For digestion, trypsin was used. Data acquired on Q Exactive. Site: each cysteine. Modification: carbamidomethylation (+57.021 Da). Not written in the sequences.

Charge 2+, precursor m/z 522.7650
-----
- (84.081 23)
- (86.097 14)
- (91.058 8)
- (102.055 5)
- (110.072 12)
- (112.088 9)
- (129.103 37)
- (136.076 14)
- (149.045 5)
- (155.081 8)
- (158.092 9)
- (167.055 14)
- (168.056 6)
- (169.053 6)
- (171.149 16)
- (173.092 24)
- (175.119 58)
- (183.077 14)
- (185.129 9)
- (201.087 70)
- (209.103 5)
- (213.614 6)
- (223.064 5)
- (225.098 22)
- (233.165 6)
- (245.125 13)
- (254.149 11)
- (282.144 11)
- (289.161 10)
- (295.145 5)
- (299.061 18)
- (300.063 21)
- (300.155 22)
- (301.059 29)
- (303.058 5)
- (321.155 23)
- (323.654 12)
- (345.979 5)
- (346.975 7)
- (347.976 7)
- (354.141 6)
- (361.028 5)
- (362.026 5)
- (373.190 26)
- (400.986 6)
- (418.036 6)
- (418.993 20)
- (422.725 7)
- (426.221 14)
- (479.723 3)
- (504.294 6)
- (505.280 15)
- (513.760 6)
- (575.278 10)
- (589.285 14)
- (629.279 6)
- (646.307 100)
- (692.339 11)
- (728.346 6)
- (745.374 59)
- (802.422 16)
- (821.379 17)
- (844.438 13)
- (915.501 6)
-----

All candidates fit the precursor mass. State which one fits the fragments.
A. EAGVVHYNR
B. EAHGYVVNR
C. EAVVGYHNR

Option C.

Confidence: high
Peaks accounted for:
102.055,a1
110.072,imm H
112.088,imm R-NH3
136.076,imm Y
158.092,y1-NH3
173.092,a2
175.119,y1
183.077,b2-H2O
201.087,b2
282.144,b3-H2O
289.161,y2
295.145,y4^2+
300.155,b3
323.654,y5^2+
373.190,y6^2+
422.725,y7^2+
426.221,y3
513.760,precursor-H2O^2+
589.285,y4
629.279,y5-NH3
646.307,y5
728.346,y6-NH3
745.374,y6
844.438,y7